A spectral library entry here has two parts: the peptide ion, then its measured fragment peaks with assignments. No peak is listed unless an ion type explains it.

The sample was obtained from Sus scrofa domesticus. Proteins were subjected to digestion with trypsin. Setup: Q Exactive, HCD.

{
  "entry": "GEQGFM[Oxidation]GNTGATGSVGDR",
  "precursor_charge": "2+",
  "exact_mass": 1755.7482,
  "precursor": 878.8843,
  "peak_list": [[175.118,86,"y1"],[187.071,17,"b2"],[329.158,51,"y3-H2O"],[347.165,100,"y3"],[590.284,51,"y6"],[691.332,50,"y7"],[819.394,76,"y9"],[920.437,21,"y10"],[1091.498,80,"y12"],[1238.539,19,"y13"]]
}
Posterior probability: 0.99

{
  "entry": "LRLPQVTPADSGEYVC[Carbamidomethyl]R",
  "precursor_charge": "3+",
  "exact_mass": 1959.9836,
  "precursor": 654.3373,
  "peak_list": [[136.075,96,"Imm-Y"],[141.102,35,"int. PA-CO"],[169.097,32,"int. PA"],[171.112,13,"int. TP-CO"],[175.118,60,"y1"],[199.107,13,"int. TP"],[201.123,32,"int. VT"],[226.118,20,"int. PQ"],[253.165,18,"b2-NH3"],[270.191,14,"b2"],[284.123,35,"int. PAD"],[304.696,22,"b5^2"],[318.120,15,"y2-NH3"],[335.148,18,"y2"],[383.275,27,"b3"],[396.242,13,"b7-NH3^2"],[404.755,27,"b7^2"],[434.214,24,"y3"],[577.244,23,"y10^2"],[580.393,13,"a5"],[597.280,50,"y4"],[608.388,72,"b5"],[679.460,42,"a6"],[707.456,49,"b6"],[726.312,16,"y5"],[780.509,29,"a7"],[783.341,36,"y6"],[790.495,26,"b7-H2O"],[808.504,60,"b7"],[870.373,74,"y7"],[985.398,55,"y8"],[1056.441,35,"y9"],[1153.488,100,"y10"]]
}
Posterior probability: 0.99

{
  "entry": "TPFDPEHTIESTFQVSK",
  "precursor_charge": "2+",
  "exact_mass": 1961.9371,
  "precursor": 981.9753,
  "peak_list": [[147.112,43,"y1"],[171.112,35,"a2"],[199.107,33,"b2"],[216.133,12,"y2-H2O"],[234.144,100,"y2"],[333.212,37,"y3"],[360.154,55,"int. PFD"],[444.244,11,"y4-NH3"],[461.202,61,"b4"],[461.268,20,"y4"],[669.305,11,"b12-H2O^2"],[669.804,14,"b12-H2O^2 iso1"],[751.878,10,"y13^2"],[1276.657,12,"y11"],[1502.724,33,"y13"],[1503.729,49,"y13 iso1"]]
}
Posterior probability: 0.99